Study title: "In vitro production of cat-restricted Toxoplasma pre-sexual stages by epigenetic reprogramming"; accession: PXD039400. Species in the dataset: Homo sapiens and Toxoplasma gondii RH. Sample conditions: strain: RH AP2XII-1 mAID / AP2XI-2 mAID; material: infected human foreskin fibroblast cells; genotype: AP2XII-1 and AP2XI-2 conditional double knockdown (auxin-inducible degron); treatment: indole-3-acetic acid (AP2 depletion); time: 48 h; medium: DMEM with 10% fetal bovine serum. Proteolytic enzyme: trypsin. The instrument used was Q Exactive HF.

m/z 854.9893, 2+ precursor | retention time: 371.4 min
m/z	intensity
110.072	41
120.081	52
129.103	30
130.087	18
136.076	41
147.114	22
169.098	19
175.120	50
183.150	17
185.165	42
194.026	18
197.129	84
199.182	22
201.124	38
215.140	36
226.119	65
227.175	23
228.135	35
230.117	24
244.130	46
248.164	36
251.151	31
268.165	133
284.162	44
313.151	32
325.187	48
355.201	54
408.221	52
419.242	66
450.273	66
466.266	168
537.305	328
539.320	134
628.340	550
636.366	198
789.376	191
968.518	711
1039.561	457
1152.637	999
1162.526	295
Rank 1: LTAASLLANFAVAFATK (high)
Elemental formula: C80H129N19O22
Error: +4.7 ppm
Protein: PUL domain-containing protein (BN1205_081990, B9QEZ9)
Location: 795-811
Neutral mass: 1707.964 Da
Ions assigned:
ion	m/z
y1	147.11
y2	248.16
y4	466.27
y5	537.31
y6	636.37
y9	968.52
y10	1039.56
y11	1152.64
b2	215.14
y1-H2O	129.10
y1-NH3	130.09
b2-H2O	197.13
b3-H2O	268.17
b6-H2O	539.32
internal-LL-CO	199.18
internal-SL	201.12
internal-TAA-H2O	226.12
internal-LL	227.18
internal-TAA	244.13
imm. F	120.08